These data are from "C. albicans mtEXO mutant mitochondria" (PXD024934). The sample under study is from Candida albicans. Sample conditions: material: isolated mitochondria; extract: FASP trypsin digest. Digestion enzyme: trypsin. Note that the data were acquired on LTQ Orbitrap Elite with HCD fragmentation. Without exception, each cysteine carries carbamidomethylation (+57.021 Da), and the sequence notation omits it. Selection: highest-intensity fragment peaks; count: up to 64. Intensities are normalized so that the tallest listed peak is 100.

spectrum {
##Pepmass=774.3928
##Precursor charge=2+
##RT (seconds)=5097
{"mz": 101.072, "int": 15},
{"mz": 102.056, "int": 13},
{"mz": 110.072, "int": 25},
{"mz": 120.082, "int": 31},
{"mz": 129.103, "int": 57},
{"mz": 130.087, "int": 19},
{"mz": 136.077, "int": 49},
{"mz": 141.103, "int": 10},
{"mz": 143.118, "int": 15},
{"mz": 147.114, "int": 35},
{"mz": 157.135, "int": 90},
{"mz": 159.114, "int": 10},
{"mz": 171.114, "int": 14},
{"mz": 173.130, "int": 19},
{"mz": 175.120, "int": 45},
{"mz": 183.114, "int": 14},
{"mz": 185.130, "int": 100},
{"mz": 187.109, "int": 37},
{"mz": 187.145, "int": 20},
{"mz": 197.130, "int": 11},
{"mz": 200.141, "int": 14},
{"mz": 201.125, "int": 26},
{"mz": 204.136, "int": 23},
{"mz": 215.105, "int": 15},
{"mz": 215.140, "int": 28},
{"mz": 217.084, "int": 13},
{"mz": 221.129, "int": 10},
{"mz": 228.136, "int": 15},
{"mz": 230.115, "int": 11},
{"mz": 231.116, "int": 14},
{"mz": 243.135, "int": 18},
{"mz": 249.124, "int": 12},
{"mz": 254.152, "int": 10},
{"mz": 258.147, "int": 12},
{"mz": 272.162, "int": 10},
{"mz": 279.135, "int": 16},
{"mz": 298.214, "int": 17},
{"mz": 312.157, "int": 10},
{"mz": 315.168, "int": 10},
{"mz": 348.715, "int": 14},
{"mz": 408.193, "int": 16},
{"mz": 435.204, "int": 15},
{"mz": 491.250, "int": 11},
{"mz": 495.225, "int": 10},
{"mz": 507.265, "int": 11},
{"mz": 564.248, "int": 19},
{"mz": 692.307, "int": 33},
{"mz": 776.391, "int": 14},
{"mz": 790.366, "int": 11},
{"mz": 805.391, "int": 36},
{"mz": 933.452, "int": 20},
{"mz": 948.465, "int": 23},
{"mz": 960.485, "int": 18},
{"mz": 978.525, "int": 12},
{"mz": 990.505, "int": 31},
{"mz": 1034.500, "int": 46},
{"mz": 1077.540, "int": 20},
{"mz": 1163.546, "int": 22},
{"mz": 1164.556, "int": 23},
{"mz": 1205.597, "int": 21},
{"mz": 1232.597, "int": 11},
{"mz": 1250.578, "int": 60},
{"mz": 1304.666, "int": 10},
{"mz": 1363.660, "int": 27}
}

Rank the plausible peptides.
AILSETQLQEMER
Certainty: almost certain
Competing matches: none in contention

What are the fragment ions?
immonium Q (101.072), immonium E (102.056), a2 (157.135), y1 (175.120), b2 (185.130), b3 (298.214), y3 (435.204), y4 (564.248), y5 (692.307), y6 (805.391), y7 (933.452), y8 (1034.500), y9 (1163.546), y9+i (1164.556), y10 (1250.578), y11 (1363.660)

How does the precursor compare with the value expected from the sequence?
By calculation the m/z is 774.3903, which means an error of +3.2 ppm.

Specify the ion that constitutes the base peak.
The peak at m/z 185.130 is assigned to b2, which represents the first 2 residues (AI), charge 1+.

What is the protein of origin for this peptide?
Tom22p (TOM22, Q59LZ9), residues 112 to 124.

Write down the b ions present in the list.
b2 and b3.